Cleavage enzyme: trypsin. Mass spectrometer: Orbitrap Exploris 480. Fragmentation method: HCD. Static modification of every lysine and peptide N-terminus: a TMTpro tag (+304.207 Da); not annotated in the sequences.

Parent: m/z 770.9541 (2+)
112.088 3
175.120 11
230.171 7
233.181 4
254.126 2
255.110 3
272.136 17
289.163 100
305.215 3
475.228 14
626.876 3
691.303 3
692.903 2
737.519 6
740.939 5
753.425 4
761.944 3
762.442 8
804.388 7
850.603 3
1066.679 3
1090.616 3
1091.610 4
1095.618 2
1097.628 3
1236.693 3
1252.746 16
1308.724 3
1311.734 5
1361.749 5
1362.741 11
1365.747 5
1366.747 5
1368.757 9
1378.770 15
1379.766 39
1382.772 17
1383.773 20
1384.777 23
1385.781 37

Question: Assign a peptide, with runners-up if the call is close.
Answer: KLSEADNR
Match confidence: confident

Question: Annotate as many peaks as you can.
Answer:
| m/z | ion |
|---|---|
| 112.088 | imm R-NH3 |
| 175.120 | y1 |
| 272.136 | y2-NH3 |
| 289.163 | y2 |
| 305.215 | tag ion |
| 475.228 | y4 |
| 626.876 | b6^2+ |
| 691.303 | y6 |
| 737.519 | b1 |
| 761.944 | p-H2O^2+ |
| 762.442 | p-NH3^2+ |
| 804.388 | y7 |
| 850.603 | b2 |
| 1066.679 | b4 |
| 1252.746 | b6 |

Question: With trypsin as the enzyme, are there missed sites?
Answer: 1, on the C-terminal side of K1.

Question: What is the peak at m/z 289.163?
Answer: m/z 289.163 represents y2, namely the last 2 residues (NR), charge 1+.

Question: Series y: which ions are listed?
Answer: y1, y2, y4, y6 and y7.